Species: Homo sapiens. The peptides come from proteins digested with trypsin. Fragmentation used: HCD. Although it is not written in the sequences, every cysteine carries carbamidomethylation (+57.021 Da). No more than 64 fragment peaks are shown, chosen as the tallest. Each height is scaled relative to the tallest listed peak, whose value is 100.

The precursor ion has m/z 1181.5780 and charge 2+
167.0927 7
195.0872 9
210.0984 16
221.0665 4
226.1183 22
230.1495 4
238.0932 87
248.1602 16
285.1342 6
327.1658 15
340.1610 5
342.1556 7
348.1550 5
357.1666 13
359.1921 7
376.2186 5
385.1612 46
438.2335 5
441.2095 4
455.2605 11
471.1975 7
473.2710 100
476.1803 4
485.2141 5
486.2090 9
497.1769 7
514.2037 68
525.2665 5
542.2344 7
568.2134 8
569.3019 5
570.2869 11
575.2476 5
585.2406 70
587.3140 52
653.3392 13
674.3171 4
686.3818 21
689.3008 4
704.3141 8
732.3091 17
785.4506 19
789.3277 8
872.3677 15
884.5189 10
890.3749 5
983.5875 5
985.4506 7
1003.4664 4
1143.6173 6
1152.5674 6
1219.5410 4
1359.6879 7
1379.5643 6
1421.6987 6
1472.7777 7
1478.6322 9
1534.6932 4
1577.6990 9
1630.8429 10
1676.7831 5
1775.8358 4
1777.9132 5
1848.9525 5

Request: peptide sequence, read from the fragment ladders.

Precursor m/z 1181.5780 at 2+ works out to 2361.141 Da neutral mass.

From a start of water plus a proton (19.018), the y ions read from the C-terminal end:
y2 248.1602: +229.1424 = a gap (could be K + T, in either order)
y3 376.2186: +128.0584 = Q
y4 473.2710: +97.0524 = P
y5 587.3140: +114.0430 = N
y6 686.3818: +99.0678 = V
y7 785.4506: +99.0688 = V
y8 884.5189: +99.0683 = V
y9 983.5875: +99.0686 = V
y10 1143.6173: +160.0298 = C(+57.02)
y12 1359.6879: +216.0706 = a gap (could be D + T, or E + S, in either order)
y13 1472.7777: +113.0898 = L/I
y15 1630.8429: +158.0652 = a gap (could be A + S, or G + T, in either order)
y16 1777.9132: +147.0703 = F
y17 1848.9525: +71.0393 = A
From the final y ion to the whole peptide (MH+): 513.20 = a stretch that the mass alone does not identify

b fragments, read from the N-terminus, starting with one proton (1.007):
b ion 238.0932: +237.0859 = a stretch that the mass alone does not identify
b ion 385.1612: +147.0680 = F
b ion 514.2037: +129.0425 = E
b ion 585.2406: +71.0369 = A
b ion 732.3091: +147.0685 = F
b ion 789.3277: +57.0186 = G
b ion 890.3749: +101.0472 = T
b ion 1003.4664: +113.0915 = L/I
b ion 1219.5410: +216.0746 = a gap (could be D + T, or E + S, in either order)
b ion 1379.5643: +160.0233 = C(+57.02)
b ion 1478.6322: +99.0679 = V
b ion 1577.6990: +99.0668 = V
b ion 1676.7831: +99.0841 = V
b ion 1775.8358: +99.0527 = V

Partial sequence: {237.0859}FEAFGTL{216.0746}CVVVVNPQ{229.1424}. Any L could be I.

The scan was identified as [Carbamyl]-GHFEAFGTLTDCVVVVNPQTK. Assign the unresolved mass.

[Carbamyl]-GH accounts for the 237.0859 gap (calc. 237.086).
TD accounts for the 216.0746 gap (calc. 216.075).
TK accounts for the 229.1424 gap (calc. 229.143).
Its calculated mass is 2361.142 Da, and the precursor gives 2361.141.

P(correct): 99%
Assignments: a(2) at 210.10, int PQ at 226.12, y(2)-H2O at 230.15, b(2) at 238.09, y(2) at 248.16, int HF at 285.13, int PQT at 327.17, int NPQ at 340.16, int FEA at 348.16, a(3) at 357.17, y(3)-NH3 at 359.19, y(3) at 376.22, b(3) at 385.16, int NPQT at 441.21, y(4)-H2O at 455.26, y(4) at 473.27, int TDCV at 476.18, int HFEA at 485.21, a(4) at 486.21, b(4) at 514.20, y(5)-H2O at 569.30, y(5)-NH3 at 570.29, b(5) at 585.24, y(5) at 587.31, y(6) at 686.38, a(6) at 704.31, b(6) at 732.31, y(7) at 785.45, b(7) at 789.33, b(8)-H2O at 872.37, y(8) at 884.52, b(8) at 890.37, y(9) at 983.59, b(9)-H2O at 985.45, b(9) at 1003.47, y(10) at 1143.62, b(11) at 1219.54, y(12) at 1359.69, b(12) at 1379.56, y(13) at 1472.78, b(13) at 1478.63, b(14) at 1577.70, y(15) at 1630.84, b(15) at 1676.78, b(16) at 1775.84, y(16) at 1777.91, y(17) at 1848.95